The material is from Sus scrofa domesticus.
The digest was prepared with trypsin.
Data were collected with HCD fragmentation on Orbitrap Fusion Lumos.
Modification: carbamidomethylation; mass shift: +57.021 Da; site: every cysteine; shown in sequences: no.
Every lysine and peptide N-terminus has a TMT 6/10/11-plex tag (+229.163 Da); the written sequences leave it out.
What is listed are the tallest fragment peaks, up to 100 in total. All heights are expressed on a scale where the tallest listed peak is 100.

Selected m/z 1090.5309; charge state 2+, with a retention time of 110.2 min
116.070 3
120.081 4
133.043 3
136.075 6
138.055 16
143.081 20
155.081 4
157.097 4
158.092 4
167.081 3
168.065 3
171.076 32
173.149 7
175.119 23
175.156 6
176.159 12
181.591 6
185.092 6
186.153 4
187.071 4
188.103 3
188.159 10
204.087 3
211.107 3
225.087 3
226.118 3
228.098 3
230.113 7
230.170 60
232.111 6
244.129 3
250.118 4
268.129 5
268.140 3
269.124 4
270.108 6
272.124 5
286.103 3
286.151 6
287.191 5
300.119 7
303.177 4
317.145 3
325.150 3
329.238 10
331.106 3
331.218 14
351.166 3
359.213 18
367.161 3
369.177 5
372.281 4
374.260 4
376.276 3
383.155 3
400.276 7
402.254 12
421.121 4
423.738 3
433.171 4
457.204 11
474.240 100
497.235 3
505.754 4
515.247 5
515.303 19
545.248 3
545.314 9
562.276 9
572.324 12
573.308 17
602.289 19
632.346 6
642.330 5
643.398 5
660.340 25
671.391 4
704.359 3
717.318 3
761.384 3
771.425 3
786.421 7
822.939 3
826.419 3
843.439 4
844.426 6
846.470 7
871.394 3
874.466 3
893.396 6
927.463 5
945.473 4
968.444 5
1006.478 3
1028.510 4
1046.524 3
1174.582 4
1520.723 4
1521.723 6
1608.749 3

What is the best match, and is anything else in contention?
EDVSPSTTQLAMECVQR
Confidence in the match: 0.99

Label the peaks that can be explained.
[(133.043, "imm(C(cam))"), (158.092, "y1-NH3"), (175.119, "y1"), (230.170, "tag ion"), (272.124, "internal SPS"), (286.151, "y2-NH3"), (303.177, "y2"), (331.218, "a1"), (359.213, "b1"), (421.121, "internal MEC"), (474.240, "b2"), (515.247, "internal PSTTQ"), (545.248, "y4-NH3"), (545.314, "a3"), (562.276, "y4"), (573.308, "b3"), (632.346, "a4"), (642.330, "b4-H2O"), (660.340, "b4"), (826.419, "b6-H2O"), (844.426, "b6"), (893.396, "y7"), (927.463, "b7-H2O"), (945.473, "b7"), (1006.478, "y8"), (1028.510, "b8-H2O"), (1046.524, "b8"), (1174.582, "b9"), (1520.723, "y13"), (1521.723, "y13+i")]